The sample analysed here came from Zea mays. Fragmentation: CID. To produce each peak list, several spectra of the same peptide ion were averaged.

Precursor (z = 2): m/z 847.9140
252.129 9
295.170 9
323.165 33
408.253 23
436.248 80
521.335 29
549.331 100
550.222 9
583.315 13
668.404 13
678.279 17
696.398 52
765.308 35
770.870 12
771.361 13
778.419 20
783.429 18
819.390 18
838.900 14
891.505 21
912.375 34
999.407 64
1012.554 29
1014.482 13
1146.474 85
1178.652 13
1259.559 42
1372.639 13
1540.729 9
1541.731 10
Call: GPPALIFSFSQMEDR [99%]
Modifications: none | Chemical formula: C76H115N19O23S | Monoisotopic mass: 1693.8134 Da | Intensity explained: 87% | Stretches of unproven order: M12-R15
Fragment matches: 252.129 (b3) | 295.170 (a4) | 323.165 (b4) | 408.253 (a5) | 436.248 (b5) | 521.335 (a6) | 549.331 (b6) | 550.222 (y4) | 668.404 (a7) | 678.279 (y5) | 696.398 (b7) | 765.308 (y6) | 770.870 (y13^2) | 771.361 (y13^2 isotope) | 783.429 (b8) | 819.390 (y14^2) | 838.900 (precursor-H2O^2) | 912.375 (y7) | 999.407 (y8) | 1146.474 (y9) | 1259.559 (y10) | 1372.639 (y11) | 1540.729 (y13) | 1541.731 (y13 isotope)